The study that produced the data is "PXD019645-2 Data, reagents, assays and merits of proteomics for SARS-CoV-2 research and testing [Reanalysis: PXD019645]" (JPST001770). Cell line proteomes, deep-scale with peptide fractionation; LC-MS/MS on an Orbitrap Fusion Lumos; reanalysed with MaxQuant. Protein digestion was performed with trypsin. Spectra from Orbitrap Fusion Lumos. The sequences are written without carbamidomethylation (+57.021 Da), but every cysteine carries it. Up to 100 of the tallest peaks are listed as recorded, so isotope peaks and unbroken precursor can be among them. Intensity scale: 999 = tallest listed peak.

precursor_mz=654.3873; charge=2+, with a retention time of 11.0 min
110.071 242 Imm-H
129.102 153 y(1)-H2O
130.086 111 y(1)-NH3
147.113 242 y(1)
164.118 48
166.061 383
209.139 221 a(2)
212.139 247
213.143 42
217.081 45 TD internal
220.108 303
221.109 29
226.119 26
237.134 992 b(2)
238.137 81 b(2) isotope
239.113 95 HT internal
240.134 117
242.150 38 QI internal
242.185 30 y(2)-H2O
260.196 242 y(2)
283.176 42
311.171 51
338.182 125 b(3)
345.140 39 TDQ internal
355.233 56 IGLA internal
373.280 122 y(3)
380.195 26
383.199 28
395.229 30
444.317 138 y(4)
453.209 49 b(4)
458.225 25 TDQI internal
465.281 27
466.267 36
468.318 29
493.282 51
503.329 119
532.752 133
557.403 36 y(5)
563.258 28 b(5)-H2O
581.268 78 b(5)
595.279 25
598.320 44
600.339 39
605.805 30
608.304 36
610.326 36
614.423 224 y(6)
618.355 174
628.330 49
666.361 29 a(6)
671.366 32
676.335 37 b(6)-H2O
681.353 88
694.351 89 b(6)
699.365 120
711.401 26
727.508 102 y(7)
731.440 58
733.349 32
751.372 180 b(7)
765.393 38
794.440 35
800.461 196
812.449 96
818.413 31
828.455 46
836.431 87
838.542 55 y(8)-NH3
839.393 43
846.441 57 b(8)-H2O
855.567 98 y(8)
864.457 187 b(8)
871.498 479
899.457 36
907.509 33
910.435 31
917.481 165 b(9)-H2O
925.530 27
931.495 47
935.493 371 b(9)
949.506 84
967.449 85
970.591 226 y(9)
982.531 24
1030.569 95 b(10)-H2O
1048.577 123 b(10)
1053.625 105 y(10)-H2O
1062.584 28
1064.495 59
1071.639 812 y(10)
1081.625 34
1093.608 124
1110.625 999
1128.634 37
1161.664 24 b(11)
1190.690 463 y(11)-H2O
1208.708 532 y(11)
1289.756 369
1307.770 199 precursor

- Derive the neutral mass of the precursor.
  (m/z − 1.00728) × 2 = 1306.760 Da.

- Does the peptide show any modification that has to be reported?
  None to report.

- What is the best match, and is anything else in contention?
  VHTDQIGLALLK
Certainty: almost certain

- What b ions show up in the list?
  b2, b3, b4, b5, b6, b7, b8, b9, b10 and b11.

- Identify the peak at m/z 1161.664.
  m/z 1161.664 = b(11); the first 11 residues (VHTDQIGLALL), charge 1+.